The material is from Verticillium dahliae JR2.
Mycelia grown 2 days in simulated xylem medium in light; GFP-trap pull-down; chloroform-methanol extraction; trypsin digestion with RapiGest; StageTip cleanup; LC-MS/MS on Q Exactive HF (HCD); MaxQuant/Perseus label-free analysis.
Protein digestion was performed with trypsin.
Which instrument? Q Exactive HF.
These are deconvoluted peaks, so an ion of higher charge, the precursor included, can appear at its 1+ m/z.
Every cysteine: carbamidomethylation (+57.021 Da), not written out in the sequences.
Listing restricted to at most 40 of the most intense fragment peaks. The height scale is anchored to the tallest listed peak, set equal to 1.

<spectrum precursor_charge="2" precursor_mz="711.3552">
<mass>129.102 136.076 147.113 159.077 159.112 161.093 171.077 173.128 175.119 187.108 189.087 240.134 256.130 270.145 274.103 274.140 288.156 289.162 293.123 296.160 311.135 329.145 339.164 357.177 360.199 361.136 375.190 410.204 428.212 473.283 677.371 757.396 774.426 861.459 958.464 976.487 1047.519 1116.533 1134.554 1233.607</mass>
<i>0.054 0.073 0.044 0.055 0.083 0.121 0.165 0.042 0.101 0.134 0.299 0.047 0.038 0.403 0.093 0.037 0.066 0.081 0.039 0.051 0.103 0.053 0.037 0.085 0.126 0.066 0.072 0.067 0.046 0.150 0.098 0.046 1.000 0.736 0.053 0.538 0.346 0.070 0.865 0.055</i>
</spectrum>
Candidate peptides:
* TSVSADSPGFLANR 0.99
PTMs: none | Calculated mass: 1420.6947 Da | Intensity explained: 89% | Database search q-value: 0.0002 | Precursor neutral mass: 1420.696 Da | Stretches of unproven order: T1-S2, G9-F10
Explained peaks:
175.119  y1
289.162  y2
360.199  y3
473.283  y4
677.371  y6
774.426  y7
861.459  y8
976.487  y9
1047.519  y10
1134.554  y11
189.087  b2
288.156  b3
375.190  b4
757.396  y7-NH3
1116.533  y11-H2O
171.077  b2-H2O
270.145  b3-H2O
357.177  b4-H2O
428.212  b5-H2O
161.093  a2
159.077  SA internal
159.112  SV-CO internal
187.108  SV internal
256.130  SVS-H2O internal
274.103  SAD internal
274.140  SVS internal
361.136  SADS internal